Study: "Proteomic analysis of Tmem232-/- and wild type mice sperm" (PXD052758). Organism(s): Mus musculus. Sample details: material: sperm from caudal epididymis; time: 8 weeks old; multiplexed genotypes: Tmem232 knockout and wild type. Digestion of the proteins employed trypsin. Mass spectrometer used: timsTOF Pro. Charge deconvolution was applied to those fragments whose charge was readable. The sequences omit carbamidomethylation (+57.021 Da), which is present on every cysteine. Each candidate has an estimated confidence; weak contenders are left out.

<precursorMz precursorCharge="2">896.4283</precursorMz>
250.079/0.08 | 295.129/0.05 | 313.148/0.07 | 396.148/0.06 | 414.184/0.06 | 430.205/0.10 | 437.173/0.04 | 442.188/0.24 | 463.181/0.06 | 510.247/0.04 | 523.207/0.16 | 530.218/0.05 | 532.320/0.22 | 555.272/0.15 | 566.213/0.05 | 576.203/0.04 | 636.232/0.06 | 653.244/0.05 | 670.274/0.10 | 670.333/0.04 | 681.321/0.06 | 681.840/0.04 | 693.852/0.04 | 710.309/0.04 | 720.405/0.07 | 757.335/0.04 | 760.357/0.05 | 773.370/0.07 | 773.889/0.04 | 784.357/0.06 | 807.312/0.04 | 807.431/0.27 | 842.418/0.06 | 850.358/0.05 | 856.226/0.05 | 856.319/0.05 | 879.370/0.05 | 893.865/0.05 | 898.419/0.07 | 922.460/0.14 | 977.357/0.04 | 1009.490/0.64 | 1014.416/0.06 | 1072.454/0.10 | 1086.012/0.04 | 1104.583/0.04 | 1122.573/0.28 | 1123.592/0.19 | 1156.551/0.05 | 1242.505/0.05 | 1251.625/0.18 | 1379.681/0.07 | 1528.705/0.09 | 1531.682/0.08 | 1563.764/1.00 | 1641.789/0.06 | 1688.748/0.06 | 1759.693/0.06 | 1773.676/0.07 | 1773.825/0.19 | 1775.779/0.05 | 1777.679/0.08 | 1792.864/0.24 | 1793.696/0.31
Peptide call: NNPSQEISDSSTPIFR
Chance of being right: 0.99
Mods: none
Formula: C75H118N22O29
Precursor error: -0.8 ppm
Matched intensity: 51%
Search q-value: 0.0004
Taxon: Mus musculus
Observed mass: 1790.842 Da
Termini: one end was not made by the enzyme
Stretches of unproven order: P3-S4, S11-T12, P13-R16
Peak labels: y4 (532.320), y6 (720.405), y7 (807.431), y8 (922.460), y9 (1009.490), y10 (1122.573), y11 (1251.625), y12 (1379.681), y14 (1563.764), b6 (670.274), b10 (1072.454), y10-H2O (1104.583), y12-NH3²⁺ (681.840), y14-H2O²⁺ (773.370), b4-NH3 (396.148), b6-NH3 (653.244), b12-H2O (1242.505), int PSQ (313.148), int PSQEI (555.272)